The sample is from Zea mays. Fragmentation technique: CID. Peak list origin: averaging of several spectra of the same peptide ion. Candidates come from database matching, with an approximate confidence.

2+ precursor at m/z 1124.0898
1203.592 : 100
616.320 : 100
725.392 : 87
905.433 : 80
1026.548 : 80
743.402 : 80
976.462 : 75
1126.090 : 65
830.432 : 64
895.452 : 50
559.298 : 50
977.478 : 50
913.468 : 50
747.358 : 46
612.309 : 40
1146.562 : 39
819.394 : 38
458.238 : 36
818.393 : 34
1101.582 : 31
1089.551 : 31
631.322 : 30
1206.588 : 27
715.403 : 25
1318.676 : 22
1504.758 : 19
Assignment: NLVMATLSTIGGLASAMGPSVEK
Posterior probability: 0.99
Could also be: none
PTMs: none
Elemental formula: C96H167N25O32S2
Share of listed intensity explained: 86%
Residues the ladder does not order: N1-M4, A5-L7, T9-I10, P19-K23
Assigned peaks: b4 at 458.238 | y5 at 559.298 | b6-H2O at 612.309 | y6 at 616.320 | a7 at 715.403 | b7-H2O at 725.392 | b7 at 743.402 | y7 at 747.358 | y8 at 818.393 | b8 at 830.432 | y19++ at 895.452 | y9 at 905.433 | b9-H2O at 913.468 | y10 at 976.462 | y10 13C at 977.478 | b10-H2O at 1026.548 | y11 at 1089.551 | b11 at 1101.582 | y12 at 1146.562 | y13 at 1203.592 | y16 at 1504.758